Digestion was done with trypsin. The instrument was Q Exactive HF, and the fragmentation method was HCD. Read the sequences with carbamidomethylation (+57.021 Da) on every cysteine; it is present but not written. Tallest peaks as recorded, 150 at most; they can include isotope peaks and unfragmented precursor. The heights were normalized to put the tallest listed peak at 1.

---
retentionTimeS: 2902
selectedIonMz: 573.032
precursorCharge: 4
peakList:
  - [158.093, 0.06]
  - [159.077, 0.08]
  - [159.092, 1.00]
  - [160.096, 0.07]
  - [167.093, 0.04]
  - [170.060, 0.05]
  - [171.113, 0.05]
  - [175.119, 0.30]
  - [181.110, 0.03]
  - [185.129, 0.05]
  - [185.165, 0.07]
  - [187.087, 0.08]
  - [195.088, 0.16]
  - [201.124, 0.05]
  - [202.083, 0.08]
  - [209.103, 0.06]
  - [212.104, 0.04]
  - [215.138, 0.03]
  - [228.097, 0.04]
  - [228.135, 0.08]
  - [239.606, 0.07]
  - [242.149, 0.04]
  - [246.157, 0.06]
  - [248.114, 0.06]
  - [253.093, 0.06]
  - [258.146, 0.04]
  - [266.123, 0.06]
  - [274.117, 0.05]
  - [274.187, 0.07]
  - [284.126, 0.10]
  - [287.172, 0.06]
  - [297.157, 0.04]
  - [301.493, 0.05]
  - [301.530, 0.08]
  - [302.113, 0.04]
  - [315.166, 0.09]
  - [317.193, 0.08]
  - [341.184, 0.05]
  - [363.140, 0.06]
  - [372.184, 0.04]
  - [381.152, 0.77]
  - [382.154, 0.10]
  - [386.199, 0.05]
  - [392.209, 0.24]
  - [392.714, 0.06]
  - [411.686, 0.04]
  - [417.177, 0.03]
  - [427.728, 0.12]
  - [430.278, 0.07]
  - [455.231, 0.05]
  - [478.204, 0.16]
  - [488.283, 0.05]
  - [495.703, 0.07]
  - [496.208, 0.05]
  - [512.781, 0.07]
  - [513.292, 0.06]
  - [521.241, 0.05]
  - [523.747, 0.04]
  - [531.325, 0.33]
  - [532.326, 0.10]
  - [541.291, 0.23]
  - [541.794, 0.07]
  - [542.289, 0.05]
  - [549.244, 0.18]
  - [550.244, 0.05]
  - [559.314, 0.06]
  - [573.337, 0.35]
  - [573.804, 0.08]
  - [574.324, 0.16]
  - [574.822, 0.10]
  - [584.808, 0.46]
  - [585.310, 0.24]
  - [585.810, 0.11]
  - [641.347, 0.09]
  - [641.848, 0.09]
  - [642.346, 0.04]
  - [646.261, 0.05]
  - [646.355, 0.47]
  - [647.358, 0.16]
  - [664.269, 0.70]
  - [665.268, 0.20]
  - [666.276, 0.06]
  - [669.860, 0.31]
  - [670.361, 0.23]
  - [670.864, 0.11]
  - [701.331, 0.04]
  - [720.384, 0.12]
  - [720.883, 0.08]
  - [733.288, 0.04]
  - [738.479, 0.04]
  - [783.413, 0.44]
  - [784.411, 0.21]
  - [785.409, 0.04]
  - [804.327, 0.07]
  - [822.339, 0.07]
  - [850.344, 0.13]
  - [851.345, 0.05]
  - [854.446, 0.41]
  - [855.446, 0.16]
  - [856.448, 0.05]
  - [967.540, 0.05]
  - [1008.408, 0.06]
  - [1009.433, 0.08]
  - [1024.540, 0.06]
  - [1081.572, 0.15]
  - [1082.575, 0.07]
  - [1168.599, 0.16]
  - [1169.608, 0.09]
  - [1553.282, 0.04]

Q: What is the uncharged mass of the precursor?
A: From (m/z − 1.00728) × 4 we get 2288.099 Da.

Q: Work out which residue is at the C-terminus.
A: Arginine, symbol R.

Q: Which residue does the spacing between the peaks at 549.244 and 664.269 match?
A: Peak-to-peak difference 115.025; matches aspartate (D), residue mass 115.027.

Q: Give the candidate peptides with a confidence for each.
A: HGADPADWTGLSGGLAHDTLAAR
Match probability: 99%
Other contenders: -

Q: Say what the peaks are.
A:
158.093  y1-NH3
159.077  internal TG
159.092  W immonium
160.096  W immonium M+1
167.093  a2
171.113  internal GL
175.119  y1
181.110  internal AH-CO
185.129  internal LA
195.088  b2
201.124  internal LS
202.083  internal SGG
209.103  internal AH
215.138  internal TL
228.135  internal GGL
239.606  b5++
242.149  internal GLA
246.157  y2
248.114  b3-H2O
253.093  internal HD
258.146  internal GLS
266.123  b3
274.117  internal DW-CO
284.126  internal ADP
302.113  internal DW
315.166  y6-NH3++
317.193  y3
363.140  b4-H2O
381.152  b4
382.154  b4 M+1
392.209  y7++
392.714  y7++ M+1
427.728  y8++
430.278  y4
478.204  b5
495.703  b10-H2O++
496.208  b10-H2O++ M+1
512.781  y10++
531.325  y5
532.326  y5 M+1
541.291  y11++
541.794  y11++ M+1
549.244  b6
550.244  b6 M+1
584.808  y12++
585.310  y12++ M+1
585.810  y12++ M+2
641.347  y13++
641.848  y13++ M+1
642.346  y13++ M+2
646.261  b7-H2O
646.355  y6
647.358  y6 M+1
664.269  b7
665.268  b7 M+1
666.276  b7 M+2
669.860  y14++
670.361  y14++ M+1
670.864  y14++ M+2
720.384  y15++
720.883  y15++ M+1
783.413  y7
784.411  y7 M+1
785.409  y7 M+2
850.344  b8
851.345  b8 M+1
854.446  y8
855.446  y8 M+1
856.448  y8 M+2
967.540  y9
1008.408  b10
1024.540  y10
1081.572  y11
1082.575  y11 M+1
1168.599  y12
1169.608  y12 M+1

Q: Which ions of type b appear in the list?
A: b2, b3, b4, b5, b6, b7, b8 and b10.

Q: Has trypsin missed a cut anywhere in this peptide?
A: No site was missed.